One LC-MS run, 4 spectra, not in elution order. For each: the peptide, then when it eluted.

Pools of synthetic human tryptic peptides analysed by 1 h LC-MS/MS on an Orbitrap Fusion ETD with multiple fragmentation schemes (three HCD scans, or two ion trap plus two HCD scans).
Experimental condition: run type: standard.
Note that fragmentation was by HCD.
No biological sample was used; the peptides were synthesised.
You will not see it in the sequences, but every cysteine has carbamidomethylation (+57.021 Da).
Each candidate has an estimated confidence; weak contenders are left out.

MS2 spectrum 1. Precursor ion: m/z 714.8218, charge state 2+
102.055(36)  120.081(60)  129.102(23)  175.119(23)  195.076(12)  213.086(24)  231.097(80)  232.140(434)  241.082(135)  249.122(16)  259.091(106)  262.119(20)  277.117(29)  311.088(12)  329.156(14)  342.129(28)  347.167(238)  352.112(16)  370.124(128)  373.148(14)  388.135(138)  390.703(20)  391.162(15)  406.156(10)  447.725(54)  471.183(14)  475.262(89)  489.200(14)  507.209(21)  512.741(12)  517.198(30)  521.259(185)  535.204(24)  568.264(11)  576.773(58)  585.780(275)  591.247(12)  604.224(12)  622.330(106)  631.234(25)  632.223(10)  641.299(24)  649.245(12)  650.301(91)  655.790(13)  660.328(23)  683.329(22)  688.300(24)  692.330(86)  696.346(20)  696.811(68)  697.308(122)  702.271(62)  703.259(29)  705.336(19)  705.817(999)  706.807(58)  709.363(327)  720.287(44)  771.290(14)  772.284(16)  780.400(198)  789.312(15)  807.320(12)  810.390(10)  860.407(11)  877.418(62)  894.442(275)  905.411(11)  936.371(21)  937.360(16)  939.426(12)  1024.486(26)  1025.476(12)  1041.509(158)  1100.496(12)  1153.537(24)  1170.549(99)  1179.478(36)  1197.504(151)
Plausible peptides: {"EEEFNASFKDGR": 0.99}
Ions assigned: {"175.119": "y1", "232.140": "y2", "347.167": "y3", "475.262": "y4", "622.330": "y5", "709.363": "y6", "780.400": "y7", "390.703": "y7++", "894.442": "y8", "447.725": "y8++", "1041.509": "y9", "521.259": "y9++", "1170.549": "y10", "585.780": "y10++", "650.301": "y11++", "259.091": "b2", "388.135": "b3", "535.204": "b4", "649.245": "b5", "720.287": "b6", "807.320": "b7", "1197.504": "b10", "329.156": "y3-H2O", "692.330": "y6-NH3", "877.418": "y8-NH3", "1024.486": "y9-NH3", "512.741": "y9-NH3++", "576.773": "y10-H2O++", "641.299": "y11-H2O++", "241.082": "b2-H2O", "370.124": "b3-H2O", "517.198": "b4-H2O", "631.234": "b5-H2O", "632.223": "b5-NH3", "702.271": "b6-H2O", "703.259": "b6-NH3", "789.312": "b7-H2O", "936.371": "b8-H2O", "937.360": "b8-NH3", "102.055": "a1", "231.097": "a2", "507.209": "a4", "705.817": "prec-H2O++", "249.122": "internal EF-CO", "262.119": "internal FN", "277.117": "internal EF", "373.148": "internal EFN-H2O", "391.162": "internal EFN", "120.081": "immonium F"}
Retention time: 24.2 min

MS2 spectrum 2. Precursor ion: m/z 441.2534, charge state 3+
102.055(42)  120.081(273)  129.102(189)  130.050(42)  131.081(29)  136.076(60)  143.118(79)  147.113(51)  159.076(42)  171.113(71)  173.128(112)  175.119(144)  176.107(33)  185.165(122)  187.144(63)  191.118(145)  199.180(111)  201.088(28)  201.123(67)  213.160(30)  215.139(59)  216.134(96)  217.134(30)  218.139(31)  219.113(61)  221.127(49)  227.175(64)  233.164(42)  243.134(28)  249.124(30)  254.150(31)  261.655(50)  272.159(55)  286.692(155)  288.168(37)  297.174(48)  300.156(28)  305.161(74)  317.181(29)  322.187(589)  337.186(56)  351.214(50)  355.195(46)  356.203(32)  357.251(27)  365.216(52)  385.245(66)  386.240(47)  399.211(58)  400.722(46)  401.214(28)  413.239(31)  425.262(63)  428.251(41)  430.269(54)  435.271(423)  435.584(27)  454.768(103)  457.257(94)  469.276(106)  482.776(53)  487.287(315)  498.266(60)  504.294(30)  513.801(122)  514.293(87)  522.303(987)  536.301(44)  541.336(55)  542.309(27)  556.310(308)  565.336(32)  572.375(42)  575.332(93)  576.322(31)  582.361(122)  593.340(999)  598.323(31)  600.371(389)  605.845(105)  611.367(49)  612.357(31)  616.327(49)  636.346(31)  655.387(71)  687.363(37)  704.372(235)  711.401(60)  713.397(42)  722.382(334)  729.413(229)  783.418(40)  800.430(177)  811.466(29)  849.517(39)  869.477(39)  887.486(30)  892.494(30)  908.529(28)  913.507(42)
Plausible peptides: {"SKTLGLEASIFR": 0.98}
Ions assigned: {"175.119": "y1", "322.187": "y2", "435.271": "y3", "218.139": "y3++", "522.303": "y4", "261.655": "y4++", "593.340": "y5", "297.174": "y5++", "722.382": "y6", "892.494": "y8", "216.134": "b2", "317.181": "b3", "430.269": "b4", "487.287": "b5", "600.371": "b6", "729.413": "b7", "887.486": "b9", "305.161": "y2-NH3", "504.294": "y4-H2O", "575.332": "y5-H2O", "288.168": "y5-H2O++", "704.372": "y6-H2O", "300.156": "b3-NH3", "413.239": "b4-NH3", "469.276": "b5-H2O", "582.361": "b6-H2O", "711.401": "b7-H2O", "356.203": "b7-H2O++", "783.418": "b8-NH3", "869.477": "b9-H2O", "572.375": "a6", "131.081": "internal AS-CO", "143.118": "internal LG-CO", "159.076": "internal AS", "171.113": "internal LG", "173.128": "internal SI-CO", "187.144": "internal TL-CO", "201.088": "internal EA", "201.123": "internal SI", "215.139": "internal TL", "243.134": "internal LE", "254.150": "internal TLG-H2O", "272.159": "internal TLG", "385.245": "internal TLGL", "102.055": "immonium E", "120.081": "immonium F"}
Retention time: 38.9 min

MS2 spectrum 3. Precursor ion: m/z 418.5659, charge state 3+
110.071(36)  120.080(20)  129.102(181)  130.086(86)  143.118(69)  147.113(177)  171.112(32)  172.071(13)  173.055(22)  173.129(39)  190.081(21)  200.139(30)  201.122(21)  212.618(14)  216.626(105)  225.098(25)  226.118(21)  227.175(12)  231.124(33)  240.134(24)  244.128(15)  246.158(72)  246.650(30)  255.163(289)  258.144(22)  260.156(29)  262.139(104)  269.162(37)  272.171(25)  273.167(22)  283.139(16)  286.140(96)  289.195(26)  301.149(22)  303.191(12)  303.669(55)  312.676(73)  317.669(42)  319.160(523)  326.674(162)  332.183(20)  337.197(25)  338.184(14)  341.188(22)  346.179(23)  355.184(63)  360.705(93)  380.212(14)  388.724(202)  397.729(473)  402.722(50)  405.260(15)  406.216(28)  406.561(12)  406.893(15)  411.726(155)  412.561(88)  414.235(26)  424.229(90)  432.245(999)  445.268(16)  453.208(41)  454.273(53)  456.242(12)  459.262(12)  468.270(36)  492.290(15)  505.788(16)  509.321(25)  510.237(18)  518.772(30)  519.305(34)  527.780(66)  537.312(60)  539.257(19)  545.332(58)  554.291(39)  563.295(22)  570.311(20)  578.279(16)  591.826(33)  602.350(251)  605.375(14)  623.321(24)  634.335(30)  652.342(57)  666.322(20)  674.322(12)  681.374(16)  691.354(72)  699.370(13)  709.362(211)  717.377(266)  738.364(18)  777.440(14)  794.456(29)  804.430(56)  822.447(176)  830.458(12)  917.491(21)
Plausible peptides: {"AKHSIDGILGDK": 0.99}
Ions assigned: {"147.113": "y1", "262.139": "y2", "319.160": "y3", "432.245": "y4", "216.626": "y4++", "545.332": "y5", "273.167": "y5++", "602.350": "y6", "717.377": "y7", "830.458": "y8", "917.491": "y9", "527.780": "y10++", "591.826": "y11++", "200.139": "b2", "337.197": "b3", "424.229": "b4", "212.618": "b4++", "537.312": "b5", "269.162": "b5++", "652.342": "b6", "326.674": "b6++", "709.362": "b7", "355.184": "b7++", "822.447": "b8", "411.726": "b8++", "468.270": "b9++", "554.291": "b11++", "129.102": "y1-H2O", "130.086": "y1-NH3", "244.128": "y2-H2O", "301.149": "y3-H2O", "414.235": "y4-H2O", "699.370": "y7-H2O", "518.772": "y10-H2O++", "406.216": "b4-H2O", "519.305": "b5-H2O", "260.156": "b5-H2O++", "634.335": "b6-H2O", "317.669": "b6-H2O++", "691.354": "b7-H2O", "346.179": "b7-H2O++", "804.430": "b8-H2O", "402.722": "b8-H2O++", "459.262": "b9-H2O++", "509.321": "a5", "794.456": "a8", "412.561": "prec-H2O+++", "143.118": "internal GI-CO", "171.112": "internal GI", "173.055": "internal DG", "173.129": "internal SI-CO", "201.122": "internal SI", "225.098": "internal HS", "227.175": "internal IL", "286.140": "internal IDG", "338.184": "internal HSI", "453.208": "internal HSID", "110.071": "immonium H"}
Retention time: 24.5 min

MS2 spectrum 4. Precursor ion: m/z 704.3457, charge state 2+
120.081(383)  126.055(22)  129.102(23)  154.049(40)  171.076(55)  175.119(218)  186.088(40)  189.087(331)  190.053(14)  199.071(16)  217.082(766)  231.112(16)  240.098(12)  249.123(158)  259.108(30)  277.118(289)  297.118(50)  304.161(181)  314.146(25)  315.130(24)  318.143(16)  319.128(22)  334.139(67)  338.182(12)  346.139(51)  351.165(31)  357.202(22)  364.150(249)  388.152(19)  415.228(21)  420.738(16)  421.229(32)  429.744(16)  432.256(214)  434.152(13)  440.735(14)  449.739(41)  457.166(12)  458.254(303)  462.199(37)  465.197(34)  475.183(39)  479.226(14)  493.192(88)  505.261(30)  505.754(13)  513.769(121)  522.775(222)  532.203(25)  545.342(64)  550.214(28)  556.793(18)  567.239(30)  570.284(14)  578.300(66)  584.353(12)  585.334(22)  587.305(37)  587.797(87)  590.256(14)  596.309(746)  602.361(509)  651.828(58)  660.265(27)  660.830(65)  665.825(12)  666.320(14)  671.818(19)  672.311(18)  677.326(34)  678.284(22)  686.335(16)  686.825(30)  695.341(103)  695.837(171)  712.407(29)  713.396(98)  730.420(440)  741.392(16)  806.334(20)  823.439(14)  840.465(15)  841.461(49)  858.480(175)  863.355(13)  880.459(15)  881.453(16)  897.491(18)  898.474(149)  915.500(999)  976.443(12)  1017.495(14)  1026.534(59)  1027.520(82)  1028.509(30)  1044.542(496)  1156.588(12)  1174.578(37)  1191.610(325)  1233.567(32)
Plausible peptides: {"SEFEGQQGLKER": 0.99}
Ions assigned: {"175.119": "y1", "304.161": "y2", "432.256": "y3", "545.342": "y4", "602.361": "y5", "730.420": "y6", "858.480": "y7", "429.744": "y7++", "915.500": "y8", "458.254": "y8++", "1044.542": "y9", "522.775": "y9++", "1191.610": "y10", "596.309": "y10++", "660.830": "y11++", "217.082": "b2", "364.150": "b3", "493.192": "b4", "550.214": "b5", "806.334": "b7", "863.355": "b8", "976.443": "b9", "1233.567": "b11", "415.228": "y3-NH3", "584.353": "y5-H2O", "585.334": "y5-NH3", "712.407": "y6-H2O", "713.396": "y6-NH3", "357.202": "y6-NH3++", "840.465": "y7-H2O", "420.738": "y7-H2O++", "421.229": "y7-NH3++", "897.491": "y8-H2O", "898.474": "y8-NH3", "449.739": "y8-NH3++", "1026.534": "y9-H2O", "1027.520": "y9-NH3", "513.769": "y9-H2O++", "1174.578": "y10-NH3", "587.305": "y10-H2O++", "587.797": "y10-NH3++", "651.828": "y11-H2O++", "199.071": "b2-H2O", "346.139": "b3-H2O", "475.183": "b4-H2O", "532.203": "b5-H2O", "660.265": "b6-H2O", "189.087": "a2", "465.197": "a4", "695.341": "prec-H2O++", "695.837": "prec-NH3++", "186.088": "internal GQ", "249.123": "internal EF-CO", "259.108": "internal EF-H2O", "277.118": "internal EF", "297.118": "internal EGQ-H2O", "314.146": "internal GQQ", "315.130": "internal EGQ", "334.139": "internal FEG", "462.199": "internal FEGQ", "120.081": "immonium F"}
Retention time: 18.9 min